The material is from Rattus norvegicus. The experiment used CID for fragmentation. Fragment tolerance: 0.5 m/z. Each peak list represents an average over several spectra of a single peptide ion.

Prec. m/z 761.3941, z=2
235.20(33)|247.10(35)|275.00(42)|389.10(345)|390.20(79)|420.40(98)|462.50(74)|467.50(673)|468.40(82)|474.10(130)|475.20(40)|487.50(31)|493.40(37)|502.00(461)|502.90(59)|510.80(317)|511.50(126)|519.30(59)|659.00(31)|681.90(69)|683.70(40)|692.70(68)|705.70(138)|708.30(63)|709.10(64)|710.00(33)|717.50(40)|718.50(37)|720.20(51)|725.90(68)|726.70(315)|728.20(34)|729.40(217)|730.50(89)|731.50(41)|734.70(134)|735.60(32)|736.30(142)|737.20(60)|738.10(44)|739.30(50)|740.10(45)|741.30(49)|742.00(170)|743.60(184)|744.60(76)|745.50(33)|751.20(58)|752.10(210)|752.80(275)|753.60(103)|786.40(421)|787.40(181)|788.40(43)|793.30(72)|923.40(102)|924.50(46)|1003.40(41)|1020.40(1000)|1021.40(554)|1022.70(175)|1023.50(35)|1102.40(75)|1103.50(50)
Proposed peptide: Q[Gln->pyro-Glu]YNIPHGPIVGSTR
How sure: 99%
PTMs: cyclisation to pyroglutamate on Q1 | Chemical formula: C68H104N20O20 | Explained intensity: 52% | Cleavages seen: 9 of 13 | Order taken from the database: P8-I9, G11-R14
Fragment annotation: 247.10 a2, 275.00 b2, 389.10 b3, 390.20 b3 M+1, 474.10 a4, 510.80 y10 2+, 519.30 y5, 705.70 y13 2+, 708.30 a6, 729.40 y7, 730.50 y7 M+1, 736.30 b6, 737.20 b6 M+1, 752.10 precursor-H2O 2+, 786.40 y8, 787.40 y8 M+1, 793.30 b7, 923.40 y9, 924.50 y9 M+1, 1020.40 y10, 1021.40 y10 M+1, 1102.40 b10, 1103.50 b10 M+1